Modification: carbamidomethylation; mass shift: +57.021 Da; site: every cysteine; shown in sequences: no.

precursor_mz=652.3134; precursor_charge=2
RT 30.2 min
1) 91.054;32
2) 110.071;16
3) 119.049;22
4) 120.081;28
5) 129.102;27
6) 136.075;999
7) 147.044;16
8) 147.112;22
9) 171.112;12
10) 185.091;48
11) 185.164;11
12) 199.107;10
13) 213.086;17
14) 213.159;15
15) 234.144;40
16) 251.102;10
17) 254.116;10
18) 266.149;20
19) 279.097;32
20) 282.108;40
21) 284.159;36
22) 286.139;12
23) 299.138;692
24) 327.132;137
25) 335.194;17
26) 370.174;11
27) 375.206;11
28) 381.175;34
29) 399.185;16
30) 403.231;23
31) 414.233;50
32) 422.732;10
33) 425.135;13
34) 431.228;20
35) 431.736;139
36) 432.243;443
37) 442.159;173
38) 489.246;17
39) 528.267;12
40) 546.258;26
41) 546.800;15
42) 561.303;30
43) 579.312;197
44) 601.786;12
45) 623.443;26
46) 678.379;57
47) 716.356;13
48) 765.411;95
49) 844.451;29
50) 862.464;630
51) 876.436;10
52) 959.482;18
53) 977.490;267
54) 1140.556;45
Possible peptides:
1) YYDPSVFPTSK (prob. 0.99)
Modified residues: none
Monoisotopic mass: 1302.6132 Da
Error: -0.7 ppm
Matched intensity: 92%
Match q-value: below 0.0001
Protein match: Coatomer subunit zeta (NEZAVI_LOCUS10628, A0A9P0HFU0)
Order not fixed by the main ion series: none
Labelled peaks:
  147.112 y1
  234.144 y2
  335.194 y3
  432.243 y4
  579.312 y5
  678.379 y6
  765.411 y7
  862.464 y8
  431.736 y8^2
  977.490 y9
  489.246 y9^2
  1140.556 y10
  327.132 b2
  442.159 b3
  129.102 y1-H2O
  414.233 y4-H2O
  561.303 y5-H2O
  844.451 y8-H2O
  422.732 y8-H2O^2
  959.482 y9-H2O
  299.138 a2
  171.112 int PT-CO
  185.091 int PS
  199.107 int PT
  213.086 int DP
  251.102 int YD-CO
  266.149 int PSV-H2O
  279.097 int YD
  284.159 int PSV
  286.139 int PTS
  399.185 int DPSV
  431.228 int PSVF
  120.081 imm(F)
  136.075 imm(Y)

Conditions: Origin (species): Nezara viridula. Sample conditions: material: salivary glands; sex and stage: mature female; extract: soluble protein extract, trypsin digest. Peptides were produced with trypsin as the protease. Instrument | Q Exactive Plus.